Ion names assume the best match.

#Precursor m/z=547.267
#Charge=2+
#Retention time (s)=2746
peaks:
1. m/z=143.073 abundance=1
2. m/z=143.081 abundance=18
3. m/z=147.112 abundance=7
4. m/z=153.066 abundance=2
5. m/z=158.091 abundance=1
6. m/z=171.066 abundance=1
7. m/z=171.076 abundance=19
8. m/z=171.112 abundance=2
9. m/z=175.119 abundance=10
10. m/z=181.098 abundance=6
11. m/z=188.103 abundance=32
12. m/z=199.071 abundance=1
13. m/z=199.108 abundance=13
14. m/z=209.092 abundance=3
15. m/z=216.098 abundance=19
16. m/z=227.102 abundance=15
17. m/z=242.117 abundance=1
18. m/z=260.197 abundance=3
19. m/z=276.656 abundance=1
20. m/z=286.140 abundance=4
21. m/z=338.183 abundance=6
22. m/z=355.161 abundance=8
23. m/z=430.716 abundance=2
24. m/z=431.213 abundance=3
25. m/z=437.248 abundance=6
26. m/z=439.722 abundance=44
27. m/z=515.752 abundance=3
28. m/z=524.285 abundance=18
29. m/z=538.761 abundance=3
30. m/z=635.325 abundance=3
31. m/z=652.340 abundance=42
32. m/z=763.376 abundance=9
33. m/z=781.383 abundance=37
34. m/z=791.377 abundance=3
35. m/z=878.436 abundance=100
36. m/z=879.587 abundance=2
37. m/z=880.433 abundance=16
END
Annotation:
ion	m/z
y1 +R	175.12
y2 +Y	338.18
y3 +V	437.25
y4 +S	524.29
y5 +Q	652.34
y6 +E	781.38
y7 +P	878.44
y7^2	439.72
b2 +NT	216.10
y1-NH3	158.09
y6-H2O	763.38
y7-H2O^2	430.72
b2-NH3	199.07
a2	188.10
int. TP-CO	171.11
int. TP-H2O	181.10
int. TP	199.11
int. PE-H2O	209.09
int. PE	227.10
int. PEQ	355.16
Proposed peptides:
1) NTPEQSVYR (99%)
Modified residues: none | Theoretical neutral mass: 1092.5200 Da | Explained intensity: 80% | Cleavages seen: 7 of 8 | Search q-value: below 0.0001 | Taxon: Bdellovibrio bacteriovorus | Order not fixed by the main ion series: N1-T2

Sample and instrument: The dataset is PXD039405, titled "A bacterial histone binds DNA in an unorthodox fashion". Sample details: organism: Bdellovibrio bacteriovorus; material: cells; extract: whole cell extract; method: Q Exactive, HCD, 120 min gradient. Protease: trypsin. Which fragmentation method? HCD.